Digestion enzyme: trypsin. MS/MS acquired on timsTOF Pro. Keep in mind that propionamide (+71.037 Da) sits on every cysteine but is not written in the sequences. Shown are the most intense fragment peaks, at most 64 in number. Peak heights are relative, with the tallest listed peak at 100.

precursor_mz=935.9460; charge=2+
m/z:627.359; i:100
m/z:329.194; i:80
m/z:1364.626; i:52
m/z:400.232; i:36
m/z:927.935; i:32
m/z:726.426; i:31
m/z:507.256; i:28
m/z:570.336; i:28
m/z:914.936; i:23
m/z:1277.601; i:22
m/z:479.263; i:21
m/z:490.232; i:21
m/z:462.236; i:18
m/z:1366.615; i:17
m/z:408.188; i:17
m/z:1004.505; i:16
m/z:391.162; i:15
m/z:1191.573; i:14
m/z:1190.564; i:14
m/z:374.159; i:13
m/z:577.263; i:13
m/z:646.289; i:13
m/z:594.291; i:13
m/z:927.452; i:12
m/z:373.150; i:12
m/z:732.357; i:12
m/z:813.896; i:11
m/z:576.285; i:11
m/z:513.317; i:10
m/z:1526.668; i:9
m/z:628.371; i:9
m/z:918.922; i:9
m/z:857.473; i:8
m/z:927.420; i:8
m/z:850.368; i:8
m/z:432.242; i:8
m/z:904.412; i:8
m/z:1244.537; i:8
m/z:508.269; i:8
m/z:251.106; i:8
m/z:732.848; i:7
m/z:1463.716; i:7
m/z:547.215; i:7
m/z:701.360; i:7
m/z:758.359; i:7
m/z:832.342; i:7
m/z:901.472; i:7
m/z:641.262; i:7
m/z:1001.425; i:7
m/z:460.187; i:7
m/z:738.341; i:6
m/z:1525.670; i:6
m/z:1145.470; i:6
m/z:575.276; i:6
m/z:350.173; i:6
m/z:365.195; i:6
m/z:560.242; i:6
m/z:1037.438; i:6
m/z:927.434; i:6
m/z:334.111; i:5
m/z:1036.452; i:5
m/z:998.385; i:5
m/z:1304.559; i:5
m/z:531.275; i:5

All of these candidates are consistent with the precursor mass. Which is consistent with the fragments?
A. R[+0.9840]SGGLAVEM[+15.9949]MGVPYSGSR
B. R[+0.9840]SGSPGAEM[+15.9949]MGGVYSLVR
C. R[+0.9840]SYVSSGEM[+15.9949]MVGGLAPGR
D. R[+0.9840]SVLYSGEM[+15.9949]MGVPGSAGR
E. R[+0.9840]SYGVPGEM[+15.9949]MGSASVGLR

Result: C, R[+0.9840]SYVSSGEM[+15.9949]MVGGLAPGR. b and y ion matches: 1 for A, 1 for B, 20 for C, 1 for D and 6 for E.

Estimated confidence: highly likely
Identified fragments:
251.106,internal-SY
329.194,y3
334.111,internal-GEM[+15.9949]
350.173,internal-SYV
391.162,b3-NH3
400.232,y4
408.188,b3
479.263,a4
490.232,b4-NH3
507.256,b4
513.317,y5
570.336,y6
576.285,b5-H2O
577.263,b5-NH3
594.291,b5
627.359,y7
726.426,y8
732.357,y15²⁺
738.341,b7
813.896,y16²⁺
850.368,b8-NH3
857.473,y9
927.434,parent-NH3²⁺
1004.505,y10
1145.470,b10
1190.564,y12
1191.573,y12 13C
1244.537,b11
1277.601,y13
1364.626,y14
1463.716,y15
1525.670,b15-NH3
1526.668,b15-NH3 13C